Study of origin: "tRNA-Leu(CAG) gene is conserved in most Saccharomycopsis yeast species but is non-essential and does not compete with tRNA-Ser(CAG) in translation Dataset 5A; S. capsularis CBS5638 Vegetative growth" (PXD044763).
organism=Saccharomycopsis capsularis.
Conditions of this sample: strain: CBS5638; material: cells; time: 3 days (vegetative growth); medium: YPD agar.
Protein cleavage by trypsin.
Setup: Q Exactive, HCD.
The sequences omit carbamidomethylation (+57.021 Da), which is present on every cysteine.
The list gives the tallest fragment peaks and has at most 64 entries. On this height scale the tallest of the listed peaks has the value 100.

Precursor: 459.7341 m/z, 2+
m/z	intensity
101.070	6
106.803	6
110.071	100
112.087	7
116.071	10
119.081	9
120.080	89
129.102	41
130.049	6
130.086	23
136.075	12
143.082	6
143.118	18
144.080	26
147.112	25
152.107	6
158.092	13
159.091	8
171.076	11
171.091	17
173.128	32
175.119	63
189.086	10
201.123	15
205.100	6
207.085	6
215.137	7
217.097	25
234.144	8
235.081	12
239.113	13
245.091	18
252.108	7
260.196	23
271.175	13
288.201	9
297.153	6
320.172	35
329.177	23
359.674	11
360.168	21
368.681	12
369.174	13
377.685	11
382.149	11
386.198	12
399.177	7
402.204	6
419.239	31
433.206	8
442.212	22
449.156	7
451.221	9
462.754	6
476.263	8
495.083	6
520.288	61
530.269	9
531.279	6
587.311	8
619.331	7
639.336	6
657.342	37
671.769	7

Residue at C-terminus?
The residue is arginine (R).

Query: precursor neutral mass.
917.454 Da, which is the difference m/z − 1.00728 multiplied by 2.

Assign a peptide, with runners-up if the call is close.
  FNHTMIR: very strong

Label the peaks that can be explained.
Imm-H (110.07), Imm-F (120.08), y1 (175.12), y4 (520.29), y5 (657.34), y5-H2O^2 (320.17), y3 (419.24), y5^2 (329.18), b2-NH3 (245.09), internal HT (239.11), y1-NH3 (158.09), y2-NH3 (271.18), y6^2 (386.20), y6-NH3^2 (377.69), b3-NH3 (382.15), parent-NH3^2 (451.22), y2 (288.20), b3 (399.18), internal NH (252.11), Imm-R-NH3 (112.09), y5-H2O (639.34)

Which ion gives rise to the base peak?
The peak at m/z 110.071 is the ion Imm-H, which here means the immonium ion of histidine.

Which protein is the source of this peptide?
Lactoylglutathione lyase (DASC09_017040, A0AAV5QIX8, Saccharomycopsis crataegensis), residues 168 to 174.